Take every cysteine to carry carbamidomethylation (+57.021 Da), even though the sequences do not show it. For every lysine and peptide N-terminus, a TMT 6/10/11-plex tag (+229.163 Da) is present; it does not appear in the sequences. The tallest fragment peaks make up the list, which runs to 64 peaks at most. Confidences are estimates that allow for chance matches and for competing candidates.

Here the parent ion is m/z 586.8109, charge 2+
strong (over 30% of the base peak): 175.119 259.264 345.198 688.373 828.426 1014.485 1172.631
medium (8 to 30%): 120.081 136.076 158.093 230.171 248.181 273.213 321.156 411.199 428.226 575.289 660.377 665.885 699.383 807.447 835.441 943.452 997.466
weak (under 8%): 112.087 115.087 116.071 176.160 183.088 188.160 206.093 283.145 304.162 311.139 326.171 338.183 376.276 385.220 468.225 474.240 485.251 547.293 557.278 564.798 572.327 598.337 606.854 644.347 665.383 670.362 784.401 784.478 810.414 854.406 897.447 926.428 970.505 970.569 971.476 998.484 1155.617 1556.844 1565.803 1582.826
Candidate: N[+0.9840]ETLFYR
Confidence: confident
PTMs: deamidation on N1
Chemical formula: C51[13C]4H82N11[15N]O16
Monoisotopic mass: 1171.6076 Da
Backbone bonds with an ion: 6 of 6
Protein match: NAD-dependent malic enzyme 3 (malS, O34389)
Position in protein: 85-91
Protein's organism: Bacillus subtilis
Measured neutral mass: 1171.607 Da
Order taken from the database: none
Marked peaks: immonium R-NH3 112.087, immonium F 120.081, immonium Y 136.076, y1-NH3 158.093, y1 175.119, cleaved tag 230.171, y2-NH3 321.156, y2 338.183, b1 345.198, y3-NH3 468.225, b2 474.240, y3 485.251, a3 547.293, b3-H2O 557.278, b3 575.289, y4 598.337, a4 660.377, b4-H2O 670.362, b4 688.373, y5 699.383, a5 807.447, y6-H2O 810.414, y6 828.426, b5 835.441

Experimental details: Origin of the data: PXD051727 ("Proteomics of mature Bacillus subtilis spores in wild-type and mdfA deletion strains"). Source species: Bacillus subtilis PY79. Sample details: strain: PY79; material: mature spores; extract: high pH reversed-phase peptide fraction; fraction: 2. Cleaved with trypsin. Instrument: Orbitrap Fusion.